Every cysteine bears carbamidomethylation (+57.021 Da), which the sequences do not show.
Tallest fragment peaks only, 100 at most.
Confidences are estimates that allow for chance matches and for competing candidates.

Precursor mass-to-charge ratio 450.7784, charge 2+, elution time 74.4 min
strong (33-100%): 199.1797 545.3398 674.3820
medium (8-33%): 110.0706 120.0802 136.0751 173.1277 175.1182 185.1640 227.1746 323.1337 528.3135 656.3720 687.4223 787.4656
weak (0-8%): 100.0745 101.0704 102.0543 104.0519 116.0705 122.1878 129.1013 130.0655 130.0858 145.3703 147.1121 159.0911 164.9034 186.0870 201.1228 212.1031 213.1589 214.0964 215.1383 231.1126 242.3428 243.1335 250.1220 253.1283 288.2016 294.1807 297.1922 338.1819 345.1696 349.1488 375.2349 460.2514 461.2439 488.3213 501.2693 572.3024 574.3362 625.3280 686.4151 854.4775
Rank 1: LLEGLSLR (high, 99%)
Modifications: none | Formula: C40H73N11O12 | Calculated mass: 899.5440 Da | Mass error: -2.0 ppm | Matched intensity: 66% | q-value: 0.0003 | Protein: PDZ domain-containing protein 8 (PDZD8, Q8NEN9) | Protein positions: 139-146 | Taxon: Homo sapiens | Observed mass: 899.542 Da | Stretches of unproven order: none
Peak assignments: 102.0543 -> immonium E, 173.1277 -> int. LS-CO, 175.1182 -> y1, 199.1797 -> a2, 201.1228 -> int. LS, 215.1383 -> int. LE-CO, 227.1746 -> b2, 243.1335 -> int. LE, 288.2016 -> y2, 375.2349 -> y3, 488.3213 -> y4, 528.3135 -> y5-NH3, 545.3398 -> y5, 656.3720 -> y6-H2O, 674.3820 -> y6, 787.4656 -> y7

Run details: The material is from Homo sapiens. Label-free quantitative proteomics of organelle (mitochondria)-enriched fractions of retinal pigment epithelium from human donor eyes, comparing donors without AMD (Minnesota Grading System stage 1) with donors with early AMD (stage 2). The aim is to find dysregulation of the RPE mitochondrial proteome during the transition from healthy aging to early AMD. Conditions of this sample: material: retinal pigment epithelium, organelle-enriched fraction; clinical group: early AMD (Minnesota Grading System stage 2). Digestion enzyme: trypsin. Instrument = Orbitrap Fusion Lumos.